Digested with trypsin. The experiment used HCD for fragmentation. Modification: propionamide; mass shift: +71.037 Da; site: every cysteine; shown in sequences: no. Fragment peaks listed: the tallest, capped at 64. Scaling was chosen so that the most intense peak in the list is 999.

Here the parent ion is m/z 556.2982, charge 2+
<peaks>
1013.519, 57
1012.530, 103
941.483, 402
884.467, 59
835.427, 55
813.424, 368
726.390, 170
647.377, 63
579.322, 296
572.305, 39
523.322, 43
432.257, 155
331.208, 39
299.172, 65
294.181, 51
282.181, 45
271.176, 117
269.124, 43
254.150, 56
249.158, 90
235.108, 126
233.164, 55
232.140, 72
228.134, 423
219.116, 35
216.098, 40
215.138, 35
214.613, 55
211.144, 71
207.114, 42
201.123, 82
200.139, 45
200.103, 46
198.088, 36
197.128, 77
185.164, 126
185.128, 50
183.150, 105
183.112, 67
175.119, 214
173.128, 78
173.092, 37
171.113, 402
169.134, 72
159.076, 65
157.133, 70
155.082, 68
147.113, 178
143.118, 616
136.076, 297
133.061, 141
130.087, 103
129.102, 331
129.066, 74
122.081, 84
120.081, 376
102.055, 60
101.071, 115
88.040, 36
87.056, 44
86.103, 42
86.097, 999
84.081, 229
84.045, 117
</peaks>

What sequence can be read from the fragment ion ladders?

Precursor m/z 556.2982 at 2+ works out to 1110.582 Da neutral mass.

y ladder as read from the C-terminus, with water plus a proton (19.018) as the base:
y1 175.119: +156.101 = R
y2 232.140: +57.021 = G
y3 331.208: +99.068 = V
y4 432.257: +101.049 = T
y5 579.322: +147.065 = F
y6 726.390: +147.068 = F
y7 813.424: +87.034 = S
y8 884.467: +71.043 = A
y9 941.483: +57.016 = G
Mass difference, last y ion to MH+: 170.11 = a gap consistent with A + V, or G + L/I

b ions, from the N-terminus, starting at a proton (1.007):
b2 171.113: +170.106 = a gap consistent with A + V, or G + L/I
b3 228.134: +57.021 = G
b4 299.172: +71.038 = A

Combined: <170.106>GASFFTVGR. These steps give only the mass of each gap.

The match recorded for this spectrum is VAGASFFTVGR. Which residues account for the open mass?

The gap of 170.106 is VA, calculated 170.106.
The whole peptide comes to 1110.582 Da, against 1110.582 measured.

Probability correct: 0.99
Fragment matches:
- 175.12: y1
- 232.14: y2
- 331.21: y3
- 432.26: y4
- 579.32: y5
- 726.39: y6
- 813.42: y7
- 884.47: y8
- 941.48: y9
- 171.11: b2
- 228.13: b3
- 299.17: b4
- 143.12: a2
- 200.14: a3
- 271.18: a4
- 101.07: int. AG-CO
- 129.07: int. AG
- 159.08: int. AS
- 173.13: int. TV-CO
- 183.11: int. TV-H2O
- 198.09: int. GAS-H2O
- 200.10: int. AGA
- 201.12: int. TV
- 207.11: int. SF-CO
- 216.10: int. GAS
- 235.11: int. SF
- 120.08: imm F